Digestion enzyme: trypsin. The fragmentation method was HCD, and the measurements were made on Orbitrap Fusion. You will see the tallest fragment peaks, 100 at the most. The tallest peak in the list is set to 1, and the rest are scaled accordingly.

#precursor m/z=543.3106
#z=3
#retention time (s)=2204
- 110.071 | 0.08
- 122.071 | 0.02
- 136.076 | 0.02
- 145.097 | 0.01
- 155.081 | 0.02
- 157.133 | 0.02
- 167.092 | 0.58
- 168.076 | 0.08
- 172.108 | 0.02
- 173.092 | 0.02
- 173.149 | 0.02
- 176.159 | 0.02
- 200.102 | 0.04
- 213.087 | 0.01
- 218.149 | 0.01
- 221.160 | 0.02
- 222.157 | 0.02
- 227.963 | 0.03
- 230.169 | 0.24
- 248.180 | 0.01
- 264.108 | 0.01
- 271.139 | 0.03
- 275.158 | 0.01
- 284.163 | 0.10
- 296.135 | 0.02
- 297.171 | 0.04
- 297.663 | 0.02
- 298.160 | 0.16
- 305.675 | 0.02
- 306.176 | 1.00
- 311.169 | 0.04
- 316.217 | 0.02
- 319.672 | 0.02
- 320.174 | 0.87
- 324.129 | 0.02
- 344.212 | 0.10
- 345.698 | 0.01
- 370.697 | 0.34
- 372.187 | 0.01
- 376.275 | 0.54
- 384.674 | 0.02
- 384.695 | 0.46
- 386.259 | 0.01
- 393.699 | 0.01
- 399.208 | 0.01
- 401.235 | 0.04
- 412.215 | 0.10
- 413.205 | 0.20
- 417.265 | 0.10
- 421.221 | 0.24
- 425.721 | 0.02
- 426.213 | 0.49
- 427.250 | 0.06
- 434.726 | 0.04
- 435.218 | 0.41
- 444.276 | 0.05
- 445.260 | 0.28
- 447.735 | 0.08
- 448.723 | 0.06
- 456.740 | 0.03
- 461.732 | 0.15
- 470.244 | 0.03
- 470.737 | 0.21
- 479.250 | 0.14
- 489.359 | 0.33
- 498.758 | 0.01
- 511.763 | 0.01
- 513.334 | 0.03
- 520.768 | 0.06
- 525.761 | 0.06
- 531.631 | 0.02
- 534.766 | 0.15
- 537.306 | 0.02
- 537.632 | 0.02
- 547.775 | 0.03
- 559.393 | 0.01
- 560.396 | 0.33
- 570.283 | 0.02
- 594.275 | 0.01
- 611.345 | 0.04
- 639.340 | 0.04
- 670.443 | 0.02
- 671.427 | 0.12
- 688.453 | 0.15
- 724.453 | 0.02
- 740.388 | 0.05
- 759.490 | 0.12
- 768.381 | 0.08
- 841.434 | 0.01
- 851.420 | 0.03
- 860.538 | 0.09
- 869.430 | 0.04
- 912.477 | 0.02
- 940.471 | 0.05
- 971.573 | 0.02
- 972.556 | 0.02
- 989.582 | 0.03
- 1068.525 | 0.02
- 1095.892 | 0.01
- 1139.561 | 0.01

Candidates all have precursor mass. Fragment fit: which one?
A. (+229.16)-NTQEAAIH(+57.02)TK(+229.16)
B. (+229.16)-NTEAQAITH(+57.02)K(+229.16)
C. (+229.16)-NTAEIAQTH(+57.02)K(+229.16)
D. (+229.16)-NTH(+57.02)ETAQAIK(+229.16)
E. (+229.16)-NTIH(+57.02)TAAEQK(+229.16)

Option: D; peptide: (+229.16)-NTH(+57.02)ETAQAIK(+229.16).

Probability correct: 0.90
Fragment annotation:
  320.174 b3(2+)
  376.275 y1
  426.213 b5-H2O(2+)
  384.695 b4(2+)
  435.218 b5(2+)
  560.396 y3
  489.359 y2
  445.260 b2
  230.169 tag ion
  470.737 b6(2+)
  534.766 b7(2+)
  461.732 b6-H2O(2+)
  688.453 y4
  671.427 y4-NH3
  759.490 y5
  344.212 b1
  417.265 a2
  860.538 y6
  110.071 imm(H)
  768.381 b4
  525.761 b7-H2O(2+)
  427.250 b2-H2O
  740.388 a4
  940.471 b6
  200.102 internal AQ
  869.430 b5
  311.169 b3-H2O(2+)
  639.340 b3
  611.345 a3
  989.582 y7
  271.139 internal AQA
  851.420 b5-H2O
  537.306 parent-H2O(3+)
  324.129 internal H(+57.02)E
  670.443 y4-H2O
  912.477 a6
  173.092 internal TA
  570.283 b8(2+)
  296.135 internal TH(+57.02)
  316.217 a1
  537.632 parent-NH3(3+)
  155.081 internal TA-H2O
  971.573 y7-H2O
  1068.525 b7
  172.108 internal AQ-CO
  972.556 y7-NH3
  372.187 internal TAQA
  841.434 a5
  1139.561 b8
  145.097 internal TA-CO